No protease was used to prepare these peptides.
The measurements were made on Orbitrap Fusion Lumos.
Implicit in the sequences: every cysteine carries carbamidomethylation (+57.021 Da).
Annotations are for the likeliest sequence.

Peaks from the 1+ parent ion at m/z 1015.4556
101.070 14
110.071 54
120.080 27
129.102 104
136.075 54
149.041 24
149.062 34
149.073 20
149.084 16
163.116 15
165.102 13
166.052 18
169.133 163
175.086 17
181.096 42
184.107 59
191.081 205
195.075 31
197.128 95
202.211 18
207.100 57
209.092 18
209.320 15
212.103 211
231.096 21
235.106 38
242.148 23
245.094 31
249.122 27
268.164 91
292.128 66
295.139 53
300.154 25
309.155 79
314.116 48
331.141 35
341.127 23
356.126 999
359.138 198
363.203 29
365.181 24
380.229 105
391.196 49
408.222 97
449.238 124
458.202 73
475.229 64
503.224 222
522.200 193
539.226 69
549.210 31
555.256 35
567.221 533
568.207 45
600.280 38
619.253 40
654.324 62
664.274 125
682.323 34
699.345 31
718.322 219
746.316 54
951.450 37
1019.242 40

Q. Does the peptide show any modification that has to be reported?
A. Yes; cyclisation to pyroglutamate on the N-terminus and oxidation on M3.

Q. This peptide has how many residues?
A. Number of residues: 9.

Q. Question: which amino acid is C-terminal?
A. Tyrosine [Y].

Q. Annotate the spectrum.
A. 449.238 y4 | 209.092 b2 | 356.126 b3 | 567.221 b5 | 664.274 b6 | 235.106 y2-H2O | 292.128 b3-CH4SO | 503.224 b5-CH4SO | 549.210 b5-H2O | 600.280 b6-CH4SO | 699.345 b7-CH4SO | 746.316 b7-NH3 | 181.096 a2 | 539.226 a5 | 951.450 parent-CH4SO | 268.164 internal PVA | 309.155 internal PNP | 359.138 internal M(ox)PN | 408.222 internal PNPV | 101.070 Q immonium | 136.075 Y immonium

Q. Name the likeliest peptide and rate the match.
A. (pyro)-QPM(ox)PNPVAY, confident

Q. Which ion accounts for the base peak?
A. m/z 356.126 corresponds to b3, i.e. the first 3 residues (QPM), charge 1+.

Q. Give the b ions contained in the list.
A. b2, b3, b5 and b6.